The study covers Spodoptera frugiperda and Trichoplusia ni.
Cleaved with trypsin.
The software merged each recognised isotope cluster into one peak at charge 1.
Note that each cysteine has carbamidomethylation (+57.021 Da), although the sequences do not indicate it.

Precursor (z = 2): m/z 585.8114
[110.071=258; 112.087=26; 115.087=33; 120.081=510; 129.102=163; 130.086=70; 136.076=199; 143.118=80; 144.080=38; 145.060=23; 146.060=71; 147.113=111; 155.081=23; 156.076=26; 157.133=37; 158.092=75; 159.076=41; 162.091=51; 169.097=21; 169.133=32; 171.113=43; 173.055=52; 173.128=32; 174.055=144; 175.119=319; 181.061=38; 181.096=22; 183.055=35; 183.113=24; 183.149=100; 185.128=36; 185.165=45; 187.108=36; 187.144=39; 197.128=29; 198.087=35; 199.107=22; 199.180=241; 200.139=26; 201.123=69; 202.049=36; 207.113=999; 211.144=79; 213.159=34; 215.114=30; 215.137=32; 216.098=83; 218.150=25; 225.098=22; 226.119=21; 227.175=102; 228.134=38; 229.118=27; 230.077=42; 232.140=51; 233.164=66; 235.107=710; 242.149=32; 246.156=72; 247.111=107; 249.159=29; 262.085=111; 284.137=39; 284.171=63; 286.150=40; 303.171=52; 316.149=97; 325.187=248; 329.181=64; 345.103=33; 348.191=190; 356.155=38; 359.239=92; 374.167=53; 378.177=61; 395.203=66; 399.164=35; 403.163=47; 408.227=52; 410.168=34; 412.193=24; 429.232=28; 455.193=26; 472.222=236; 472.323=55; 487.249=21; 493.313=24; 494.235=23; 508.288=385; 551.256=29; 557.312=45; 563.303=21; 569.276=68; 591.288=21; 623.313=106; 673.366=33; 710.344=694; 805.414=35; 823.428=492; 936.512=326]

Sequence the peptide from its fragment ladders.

Precursor m/z 585.8114 at 2+ works out to 1169.608 Da neutral mass.

y ladder, read from the C-terminal end, beginning with water plus a proton (19.018):
y1 175.119: +156.101 = R
y2 232.140: +57.021 = G
y3 395.203: +163.063 = Y
y4 508.288: +113.085 = L/I
y5 623.313: +115.025 = D
y6 710.344: +87.031 = S
y7 823.428: +113.084 = L/I
y8 936.512: +113.084 = L/I
Delta (MH+ - last y): 234.10 = a gap that could be A + Y, or F + S, or H + P

Beginning at a proton (1.007), read the b ions from the N-terminus:
b2 235.107: +234.100 = a gap that could be A + Y, or F + S, or H + P
b3 348.191: +113.084 = L/I

What the steps support is [gap 234.100]LLSDLYGR; they leave the rest open. Any L could be I.

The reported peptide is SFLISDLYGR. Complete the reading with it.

- SF: calculated 234.100, observed 234.100
Whole peptide: calculated 1169.608 Da, measured 1169.608.

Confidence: 0.99
Explained peaks: Imm-R-NH3 112.09; Imm-F 120.08; Imm-Y 136.08; y1-NH3 158.09; internal IS-CO 173.13; y1 175.12; internal IS-H2O 183.11; internal LI-CO 199.18; internal IS 201.12; a2 207.11; y2-NH3 215.11; internal LI 227.18; internal DL 229.12; y2 232.14; b2 235.11; internal ISD 316.15; b3 348.19; y3-NH3 378.18; y3 395.20; internal LISD 429.23; y4 508.29; y5 623.31; y6 710.34; y7-H2O 805.41; y7 823.43; y8 936.51